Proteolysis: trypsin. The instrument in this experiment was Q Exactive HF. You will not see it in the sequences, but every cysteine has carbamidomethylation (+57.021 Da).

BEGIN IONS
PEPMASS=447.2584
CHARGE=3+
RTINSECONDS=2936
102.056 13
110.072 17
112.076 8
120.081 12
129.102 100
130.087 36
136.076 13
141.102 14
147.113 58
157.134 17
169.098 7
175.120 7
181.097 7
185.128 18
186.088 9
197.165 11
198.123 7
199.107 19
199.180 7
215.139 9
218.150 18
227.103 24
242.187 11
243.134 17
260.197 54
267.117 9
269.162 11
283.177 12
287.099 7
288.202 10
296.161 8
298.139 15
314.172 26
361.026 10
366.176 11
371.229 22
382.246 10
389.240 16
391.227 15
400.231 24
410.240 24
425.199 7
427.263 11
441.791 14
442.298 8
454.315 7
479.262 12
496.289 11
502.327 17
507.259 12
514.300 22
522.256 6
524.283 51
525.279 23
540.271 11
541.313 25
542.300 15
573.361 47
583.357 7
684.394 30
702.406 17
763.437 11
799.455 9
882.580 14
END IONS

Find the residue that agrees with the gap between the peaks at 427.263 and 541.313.
Observed difference: 114.050. Matching residue: asparagine (N). Residue mass: 114.043.

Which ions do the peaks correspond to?
102.056: E immonium, 129.102: y1-H2O, 130.087: y1-NH3, 147.113: y1, 157.134: int(IA-CO), 185.128: int(IA), 186.088: int(AN), 199.107: int(PE-CO), 215.139: int(IE-CO), 227.103: int(PE), 242.187: b2, 243.134: int(IE), 260.197: y2, 296.161: int(EAI-H2O), 298.139: int(PEA), 314.172: int(EAI), 371.229: y3-H2O, 389.240: y3, 391.227: y7-H2O²⁺, 400.231: y7²⁺, 410.240: b4-NH3, 427.263: b4, 502.327: y4, 524.283: b5-NH3, 541.313: b5, 573.361: y5, 684.394: y6-H2O, 702.406: y6, 799.455: y7

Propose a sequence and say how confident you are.
1. KIANNPEAIEIK	99%

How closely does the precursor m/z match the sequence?
Taking 447.2575 as the calculated m/z, the error equals +2.0 ppm.

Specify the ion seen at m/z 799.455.
Assignment for m/z 799.455: y7, i.e. the last 7 residues (PEAIEIK), charge 1+.

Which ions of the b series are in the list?
b2, b4 and b5.

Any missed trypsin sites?
1 in total, after K1.